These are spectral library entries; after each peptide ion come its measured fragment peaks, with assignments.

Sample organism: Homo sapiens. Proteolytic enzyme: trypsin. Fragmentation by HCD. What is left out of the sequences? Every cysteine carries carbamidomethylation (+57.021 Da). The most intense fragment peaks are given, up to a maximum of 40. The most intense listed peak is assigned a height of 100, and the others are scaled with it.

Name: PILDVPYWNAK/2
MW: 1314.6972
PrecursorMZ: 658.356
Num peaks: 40
120.081 7
129.102 4 y1-H2O
130.086 4 y1-NH3
136.076 9 immonium Y
147.113 9 y1
183.150 100 a2
211.144 61 b2
214.082 7
218.151 3 y2
219.149 3
247.144 4
284.009 3
284.161 7
299.172 3
310.176 6
313.024 3
315.040 20
324.229 14 b3
327.168 7
332.191 6 y3
393.251 8
425.241 13 int LDVP
439.201 3
439.256 41 b4
442.984 4
496.992 7
510.329 12 a5
518.273 9 y4
538.326 14 b5
539.007 3
539.260 3
632.284 7 int PYWNA
768.430 16
778.389 74 y6
860.403 4
877.459 22 y7
992.485 21 y8
994.480 3
1105.569 52 y9
1218.650 4 y10
ID confidence: very strong, 99%